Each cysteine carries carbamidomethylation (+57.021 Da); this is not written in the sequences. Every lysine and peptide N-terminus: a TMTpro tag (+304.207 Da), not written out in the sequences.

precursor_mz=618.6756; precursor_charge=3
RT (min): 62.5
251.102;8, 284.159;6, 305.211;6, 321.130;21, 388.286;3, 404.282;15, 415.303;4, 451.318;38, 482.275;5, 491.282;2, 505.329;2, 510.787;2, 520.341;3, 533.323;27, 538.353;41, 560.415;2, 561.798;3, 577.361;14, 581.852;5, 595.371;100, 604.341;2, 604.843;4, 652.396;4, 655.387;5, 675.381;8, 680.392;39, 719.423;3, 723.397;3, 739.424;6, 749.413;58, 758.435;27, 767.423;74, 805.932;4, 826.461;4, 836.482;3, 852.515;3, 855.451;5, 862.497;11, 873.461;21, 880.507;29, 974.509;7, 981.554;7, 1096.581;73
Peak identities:
y1 +K 451.318
y2 +S 538.353
y3 +G 595.371
y4 +Y 758.435
y5 +D 873.461
y6 +T 974.509
b1 +V 404.282
b2 +E 533.323
b3 +F 680.392
b4 +S 767.423
b5 +L 880.507
b6 +T 981.554
b7 +D 1096.581
y2-H2O 520.341
y3-H2O 577.361
y5-H2O 855.451
b4-H2O 749.413
b5-H2O 862.497
a2 505.329
a3 652.396
a4 739.424
a5 852.515
tag ion 305.211
Rank 1: VEFSLTDYGSK - firm, 99%
Molecular formula: C72[13C]14H134N14[15N]4O26; Calculated mass: 1853.0068 Da; Error: -1.0 ppm; Explained intensity: 86%; Cleavages seen: 10 of 10; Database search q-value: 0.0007; Source protein: Collagen alpha-3(VI) chain (COL6A3, P12111); Residues the ladder does not order: none

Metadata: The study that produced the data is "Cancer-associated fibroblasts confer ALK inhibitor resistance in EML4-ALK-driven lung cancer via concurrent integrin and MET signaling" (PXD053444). The specimen is from Homo sapiens. Recorded for this sample: run type: fraction series; extract: whole proteome (no phospho-enrichment); tmt channels: vehicle (DMSO) or ALK inhibitor (AL1), monoculture or coculture with fibroblasts, 4 replicates each; fraction: 17. The digestion used trypsin. Instrument for these spectra: Q Exactive.